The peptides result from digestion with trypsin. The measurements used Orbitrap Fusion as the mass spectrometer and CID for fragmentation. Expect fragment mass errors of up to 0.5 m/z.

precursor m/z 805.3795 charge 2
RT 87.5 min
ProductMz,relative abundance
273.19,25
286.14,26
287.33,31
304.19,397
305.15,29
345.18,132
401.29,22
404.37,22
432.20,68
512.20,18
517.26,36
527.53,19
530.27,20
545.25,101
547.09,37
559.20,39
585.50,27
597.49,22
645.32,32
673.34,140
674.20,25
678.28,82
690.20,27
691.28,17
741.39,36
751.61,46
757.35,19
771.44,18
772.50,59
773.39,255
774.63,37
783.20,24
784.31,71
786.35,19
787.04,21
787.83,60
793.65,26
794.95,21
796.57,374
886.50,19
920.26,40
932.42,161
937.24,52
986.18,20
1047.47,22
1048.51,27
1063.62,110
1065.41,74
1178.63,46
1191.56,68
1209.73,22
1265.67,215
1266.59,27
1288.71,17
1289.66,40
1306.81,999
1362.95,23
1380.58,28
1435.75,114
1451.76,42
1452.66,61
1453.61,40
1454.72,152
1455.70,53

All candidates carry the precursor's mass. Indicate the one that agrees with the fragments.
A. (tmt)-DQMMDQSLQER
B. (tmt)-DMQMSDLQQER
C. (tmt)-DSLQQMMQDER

C, i.e. (tmt)-DSLQQMMQDER. Match counts for b and y ions: 9 for A, 9 for B and 16 for C.

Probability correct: 0.99
What each peak is:
286.14: y2-H2O
304.19: y2
345.18: b1
404.37: a2
432.20: b2
517.26: a3
530.27: y4-NH3
545.25: b3
547.09: y4
645.32: a4
673.34: b4
674.20: b4 M+1
678.28: y5
773.39: a5
784.31: b5-NH3
796.57: parent-H2O++
920.26: y7-NH3
932.42: b6
1047.47: y8-H2O
1063.62: b7
1065.41: y8
1178.63: y9
1191.56: b8
1265.67: y10
1266.59: y10 M+1
1289.66: b9-NH3
1306.81: b9
1435.75: b10